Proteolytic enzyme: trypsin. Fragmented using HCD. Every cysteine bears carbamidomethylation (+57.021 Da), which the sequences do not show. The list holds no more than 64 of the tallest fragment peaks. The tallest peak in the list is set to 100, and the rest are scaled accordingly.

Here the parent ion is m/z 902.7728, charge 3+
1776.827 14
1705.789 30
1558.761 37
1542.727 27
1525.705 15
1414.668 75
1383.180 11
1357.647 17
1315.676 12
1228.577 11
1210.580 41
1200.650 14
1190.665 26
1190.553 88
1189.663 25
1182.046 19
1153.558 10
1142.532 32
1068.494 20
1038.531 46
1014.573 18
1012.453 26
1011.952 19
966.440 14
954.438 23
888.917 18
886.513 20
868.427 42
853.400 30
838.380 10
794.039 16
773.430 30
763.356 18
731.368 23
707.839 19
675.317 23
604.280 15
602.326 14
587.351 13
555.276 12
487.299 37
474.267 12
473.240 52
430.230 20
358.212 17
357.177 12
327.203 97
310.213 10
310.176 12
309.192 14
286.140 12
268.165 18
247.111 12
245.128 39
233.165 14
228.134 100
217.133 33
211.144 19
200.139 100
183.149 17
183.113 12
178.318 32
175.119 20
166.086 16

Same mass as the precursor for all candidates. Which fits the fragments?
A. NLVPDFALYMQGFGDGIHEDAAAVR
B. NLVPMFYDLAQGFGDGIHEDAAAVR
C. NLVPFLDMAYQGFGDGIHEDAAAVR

Option C. How many b and y ions match? 15 for A, 15 for B and 22 for C.

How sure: secure, 99%
Fragment matches:
mz,ion
175.119,y1
487.299,y5
602.326,y6
731.368,y7
868.427,y8
1038.531,y10
1153.558,y11
1210.580,y12
1357.647,y13
1414.668,y14
707.839,y14²⁺
1542.727,y15
1705.789,y16
853.400,y16²⁺
1776.827,y17
888.917,y17²⁺
954.438,y18²⁺
1011.952,y19²⁺
1068.494,y20²⁺
1190.553,y22²⁺
794.039,y22³⁺
228.134,b2
327.203,b3
1525.705,y15-NH3
763.356,y15-NH3²⁺
1182.046,y22-NH3²⁺
309.192,b3-H2O
310.176,b3-NH3
200.139,a2
217.133,internal-PF-CO
245.128,internal-PF
286.140,internal-DGI
310.213,internal-LVP
358.212,internal-PFL
473.240,internal-PFLD
604.280,internal-PFLDM
675.317,internal-PFLDMA
1012.453,y19²⁺ isotope